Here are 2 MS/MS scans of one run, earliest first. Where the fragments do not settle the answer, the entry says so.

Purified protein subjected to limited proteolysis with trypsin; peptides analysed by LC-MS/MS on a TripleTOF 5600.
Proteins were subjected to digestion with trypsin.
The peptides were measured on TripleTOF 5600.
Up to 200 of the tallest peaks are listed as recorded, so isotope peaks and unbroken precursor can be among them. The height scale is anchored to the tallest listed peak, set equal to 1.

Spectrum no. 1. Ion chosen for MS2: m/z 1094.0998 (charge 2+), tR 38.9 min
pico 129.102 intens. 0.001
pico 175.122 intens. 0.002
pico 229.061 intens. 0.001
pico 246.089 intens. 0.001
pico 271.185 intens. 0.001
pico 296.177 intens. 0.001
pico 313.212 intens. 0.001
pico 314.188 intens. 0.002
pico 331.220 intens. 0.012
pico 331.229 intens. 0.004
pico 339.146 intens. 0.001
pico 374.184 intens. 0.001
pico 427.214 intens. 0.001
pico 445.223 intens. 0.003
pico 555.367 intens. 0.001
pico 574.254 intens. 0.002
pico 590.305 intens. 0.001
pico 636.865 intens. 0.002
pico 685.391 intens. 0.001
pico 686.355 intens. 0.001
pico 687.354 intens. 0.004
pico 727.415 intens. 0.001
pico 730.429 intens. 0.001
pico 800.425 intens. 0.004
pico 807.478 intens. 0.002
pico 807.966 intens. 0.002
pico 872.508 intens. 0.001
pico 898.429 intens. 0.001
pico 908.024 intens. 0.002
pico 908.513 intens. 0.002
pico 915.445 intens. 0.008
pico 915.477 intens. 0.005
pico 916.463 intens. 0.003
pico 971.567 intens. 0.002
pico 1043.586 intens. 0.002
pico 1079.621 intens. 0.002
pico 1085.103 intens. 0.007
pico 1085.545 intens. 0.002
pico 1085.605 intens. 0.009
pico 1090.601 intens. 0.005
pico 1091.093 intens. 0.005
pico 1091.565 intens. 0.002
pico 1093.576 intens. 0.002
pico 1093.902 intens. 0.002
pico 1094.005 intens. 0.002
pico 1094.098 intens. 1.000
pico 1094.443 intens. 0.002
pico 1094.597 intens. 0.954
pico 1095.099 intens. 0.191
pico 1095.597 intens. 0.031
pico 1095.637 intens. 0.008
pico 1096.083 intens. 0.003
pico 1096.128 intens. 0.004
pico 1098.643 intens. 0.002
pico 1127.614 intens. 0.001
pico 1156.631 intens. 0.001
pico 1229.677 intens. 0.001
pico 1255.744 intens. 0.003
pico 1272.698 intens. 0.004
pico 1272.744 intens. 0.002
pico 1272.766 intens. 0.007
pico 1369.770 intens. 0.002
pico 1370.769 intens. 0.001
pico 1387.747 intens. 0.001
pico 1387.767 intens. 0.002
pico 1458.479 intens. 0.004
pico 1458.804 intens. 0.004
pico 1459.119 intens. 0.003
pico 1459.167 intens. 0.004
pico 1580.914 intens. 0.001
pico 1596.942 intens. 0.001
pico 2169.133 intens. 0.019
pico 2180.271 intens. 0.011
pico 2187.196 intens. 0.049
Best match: MNKAELIDVLTQKLGSDRR 0.99
Precursor error: +0.4 ppm; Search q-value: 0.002; Protein match: DNA-binding protein HupB (hupB, P9WMK7); Protein positions: 3-21
Annotation: [(175.12, "y1"), (229.06, "b2-NH3"), (246.09, "b2"), (313.21, "y2-H2O"), (314.19, "y2-NH3"), (331.22, "y2"), (374.18, "b3"), (427.21, "b4-H2O"), (445.22, "b4"), (590.31, "y5"), (636.87, "y11 2+"), (685.39, "y12-H2O 2+"), (686.36, "y6-NH3"), (687.35, "b6"), (800.43, "b7"), (807.48, "y14 2+"), (898.43, "b8-NH3"), (915.45, "b8"), (971.57, "y17 2+"), (1085.10, "prec-H2O 2+"), (1085.61, "prec-H2O 2+ M+1"), (1094.10, "prec 2+"), (1094.60, "prec 2+ M+1"), (1095.10, "prec 2+ M+2"), (1095.60, "prec 2+ M+3"), (1127.61, "b10"), (1156.63, "y10-NH3"), (1272.74, "y11"), (1369.77, "y12-H2O"), (1370.77, "y12-H2O M+1"), (1387.77, "y12"), (2187.20, "prec")]

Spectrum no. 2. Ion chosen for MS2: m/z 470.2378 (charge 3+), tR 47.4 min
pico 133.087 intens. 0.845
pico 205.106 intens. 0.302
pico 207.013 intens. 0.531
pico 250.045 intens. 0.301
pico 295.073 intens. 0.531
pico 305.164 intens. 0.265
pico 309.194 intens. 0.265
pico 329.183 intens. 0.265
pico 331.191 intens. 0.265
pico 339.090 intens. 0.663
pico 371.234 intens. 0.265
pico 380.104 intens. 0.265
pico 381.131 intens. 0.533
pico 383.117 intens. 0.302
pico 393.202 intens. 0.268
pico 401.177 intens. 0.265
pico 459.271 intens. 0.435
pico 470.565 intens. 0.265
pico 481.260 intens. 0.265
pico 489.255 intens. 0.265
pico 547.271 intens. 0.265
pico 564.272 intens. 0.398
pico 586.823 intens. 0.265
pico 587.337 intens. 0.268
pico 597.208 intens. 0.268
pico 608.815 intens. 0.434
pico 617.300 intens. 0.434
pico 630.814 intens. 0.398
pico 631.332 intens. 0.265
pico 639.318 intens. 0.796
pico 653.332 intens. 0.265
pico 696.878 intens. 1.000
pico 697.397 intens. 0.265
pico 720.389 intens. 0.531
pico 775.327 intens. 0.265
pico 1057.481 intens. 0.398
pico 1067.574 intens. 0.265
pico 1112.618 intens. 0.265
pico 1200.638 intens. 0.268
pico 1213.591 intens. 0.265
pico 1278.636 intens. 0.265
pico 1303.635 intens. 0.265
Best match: unidentified